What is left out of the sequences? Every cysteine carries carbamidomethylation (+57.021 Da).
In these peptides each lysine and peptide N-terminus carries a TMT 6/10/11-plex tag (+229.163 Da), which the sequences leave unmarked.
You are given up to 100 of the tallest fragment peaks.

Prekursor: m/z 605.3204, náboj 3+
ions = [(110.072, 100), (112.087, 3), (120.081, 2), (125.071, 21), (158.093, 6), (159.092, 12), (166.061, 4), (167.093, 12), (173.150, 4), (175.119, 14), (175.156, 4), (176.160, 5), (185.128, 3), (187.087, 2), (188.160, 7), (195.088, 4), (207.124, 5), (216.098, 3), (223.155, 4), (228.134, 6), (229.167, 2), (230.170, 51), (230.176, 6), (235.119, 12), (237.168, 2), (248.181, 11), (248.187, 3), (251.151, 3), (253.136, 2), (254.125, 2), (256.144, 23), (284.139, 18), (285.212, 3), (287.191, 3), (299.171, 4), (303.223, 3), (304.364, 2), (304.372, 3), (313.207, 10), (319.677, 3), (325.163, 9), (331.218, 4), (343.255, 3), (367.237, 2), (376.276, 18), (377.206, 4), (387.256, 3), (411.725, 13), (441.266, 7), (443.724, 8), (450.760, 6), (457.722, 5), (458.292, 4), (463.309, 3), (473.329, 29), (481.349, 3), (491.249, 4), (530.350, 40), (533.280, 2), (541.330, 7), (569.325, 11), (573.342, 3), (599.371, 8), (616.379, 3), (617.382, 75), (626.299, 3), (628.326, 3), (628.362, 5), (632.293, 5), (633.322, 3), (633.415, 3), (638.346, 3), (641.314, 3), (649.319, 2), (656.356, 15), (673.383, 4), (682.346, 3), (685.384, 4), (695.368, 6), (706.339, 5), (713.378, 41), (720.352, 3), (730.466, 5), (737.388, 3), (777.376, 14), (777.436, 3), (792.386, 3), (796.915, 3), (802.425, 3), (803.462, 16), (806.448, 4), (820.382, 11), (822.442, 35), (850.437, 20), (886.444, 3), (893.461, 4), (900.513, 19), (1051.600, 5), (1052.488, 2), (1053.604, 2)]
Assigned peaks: 110.072 -> immonium H, 617.382 -> y4, 230.170 -> cleaved tag, 713.378 -> b5-CH4SO, 530.350 -> y3, 473.329 -> y2, 850.437 -> b6-CH4SO, 900.513 -> y6, 376.276 -> y1, 803.462 -> y5, 656.356 -> b4-CH4SO, 777.376 -> b5, 159.092 -> immonium W, 569.325 -> b3-CH4SO, 599.371 -> y4-H2O, 441.266 -> b2-CH4SO, 450.760 -> y6^2, 457.722 -> b6^2, 377.206 -> b1, 720.352 -> b4, 633.322 -> b3, 237.168 -> y2^2
Shortlist:
#1 M(ox)QQSGHPWSGPK (99%)
Modified residues: oxidation on M1; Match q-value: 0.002; Protein: Peroxisomal bifunctional enzyme (EHHADH, Q08426); Protein's organism: Homo sapiens; Precursor neutral mass: 1812.939 Da; Order taken from the database: none

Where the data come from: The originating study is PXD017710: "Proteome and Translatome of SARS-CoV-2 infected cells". The sample under study is from Homo sapiens. The sample: run type: fraction series; material: cells; fraction: 8. The proteins underwent trypsin digestion. Instrument: Q Exactive HF; fragmentation: HCD.